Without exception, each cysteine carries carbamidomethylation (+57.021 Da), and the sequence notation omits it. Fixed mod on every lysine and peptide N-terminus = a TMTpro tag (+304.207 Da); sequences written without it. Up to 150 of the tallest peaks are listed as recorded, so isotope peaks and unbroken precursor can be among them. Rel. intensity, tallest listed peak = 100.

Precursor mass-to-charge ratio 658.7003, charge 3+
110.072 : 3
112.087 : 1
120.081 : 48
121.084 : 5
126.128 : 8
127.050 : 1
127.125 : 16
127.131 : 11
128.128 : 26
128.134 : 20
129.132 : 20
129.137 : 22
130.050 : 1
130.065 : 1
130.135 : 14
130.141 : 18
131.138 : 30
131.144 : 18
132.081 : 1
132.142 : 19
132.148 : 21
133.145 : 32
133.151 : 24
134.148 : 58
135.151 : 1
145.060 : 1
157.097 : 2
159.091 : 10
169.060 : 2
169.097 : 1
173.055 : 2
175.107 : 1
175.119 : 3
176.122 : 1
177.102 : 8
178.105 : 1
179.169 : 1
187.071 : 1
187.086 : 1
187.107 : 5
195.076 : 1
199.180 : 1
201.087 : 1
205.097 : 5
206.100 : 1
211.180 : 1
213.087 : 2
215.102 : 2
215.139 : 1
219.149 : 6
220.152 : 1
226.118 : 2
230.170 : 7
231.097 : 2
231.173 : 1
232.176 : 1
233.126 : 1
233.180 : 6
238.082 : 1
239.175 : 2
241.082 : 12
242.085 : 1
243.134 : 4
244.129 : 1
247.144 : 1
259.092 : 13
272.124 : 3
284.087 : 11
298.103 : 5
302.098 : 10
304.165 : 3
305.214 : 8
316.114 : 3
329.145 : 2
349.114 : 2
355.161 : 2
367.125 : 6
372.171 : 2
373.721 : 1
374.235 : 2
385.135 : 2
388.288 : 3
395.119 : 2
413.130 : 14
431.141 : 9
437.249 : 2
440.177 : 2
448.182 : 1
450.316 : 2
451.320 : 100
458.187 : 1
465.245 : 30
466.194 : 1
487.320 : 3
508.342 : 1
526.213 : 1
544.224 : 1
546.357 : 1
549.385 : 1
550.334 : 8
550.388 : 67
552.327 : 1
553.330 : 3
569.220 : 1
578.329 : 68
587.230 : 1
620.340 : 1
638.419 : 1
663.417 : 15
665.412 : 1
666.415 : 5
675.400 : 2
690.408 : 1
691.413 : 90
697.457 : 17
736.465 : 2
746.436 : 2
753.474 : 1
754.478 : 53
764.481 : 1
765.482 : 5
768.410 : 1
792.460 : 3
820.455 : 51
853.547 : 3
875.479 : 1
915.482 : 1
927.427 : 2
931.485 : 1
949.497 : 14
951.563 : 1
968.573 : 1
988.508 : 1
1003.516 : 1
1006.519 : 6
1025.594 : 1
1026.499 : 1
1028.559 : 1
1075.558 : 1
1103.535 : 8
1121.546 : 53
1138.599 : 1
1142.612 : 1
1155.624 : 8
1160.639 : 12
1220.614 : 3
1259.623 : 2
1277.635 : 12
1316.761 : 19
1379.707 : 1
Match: CLIEEGDVGFVK
Probability correct: 0.99
Modifications: only the fixed ones
Elemental formula: C76[13C]14H146N16[15N]4O26S
Share of listed intensity explained: 86%
Interpreted peaks: y1 451.320; b3 691.413; b2 578.329; y2 550.388; reporter ion 134.148; b7 1121.546; y4 754.478; b4 820.455; Imm-F 120.081; reporter ion 133.145; reporter ion 131.138; b1 465.245; reporter ion 128.128; reporter ion 133.151; reporter ion 129.137; reporter ion 132.148; reporter ion 128.134; reporter ion 129.132; reporter ion 132.142; reporter ion 130.141; reporter ion 131.144; y3 697.457; reporter ion 127.125; a3 663.417; reporter ion 130.135; b5 949.497; internal EE 259.092; internal EE-H2O 241.082; b9 1277.635; internal EGD-H2O 284.087; reporter ion 127.131; internal EGD 302.098; internal EEGD 431.141; a2 550.334; reporter ion 126.128; b7-H2O 1103.535; internal GF-CO 177.102; cleaved tag 305.214; b6 1006.519; internal FV-CO 219.149; Imm-F iso1 121.084; internal EEG-H2O 298.103; internal GF 205.097; internal DV-CO 187.107; internal IE 243.134; y5 853.547; b8 1220.614; internal GDV 272.124; internal EEG 316.114; a4 792.460; internal VGF 304.165; b9-H2O 1259.623; internal EG-H2O 169.060; internal GDVG 329.145; internal GD 173.055; internal DV 215.102; internal EE-CO 231.097; a1 437.249; y4-H2O 736.465; internal VG 157.097; internal EE-H2O iso1 242.085; internal GF-CO iso1 178.105; internal FV 247.144; internal EG 187.071; internal FV-CO iso1 220.152; internal GF iso1 206.100; reporter ion 135.151; internal IE-CO 215.139; b5-H2O 931.485; y7 1025.594; y6 968.573; b6-H2O 988.508; internal GD-CO 145.060

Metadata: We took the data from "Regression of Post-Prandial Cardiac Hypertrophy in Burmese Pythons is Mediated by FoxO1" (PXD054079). The biological material was derived from Python bivittatus. Sample conditions: material: heart ventricle tissue; mixed: pooled feeding timepoints (TMT multiplex). Enzyme: trypsin. Analysis was carried out on Q Exactive HF-X. The software merged each recognised isotope cluster into one peak at charge 1.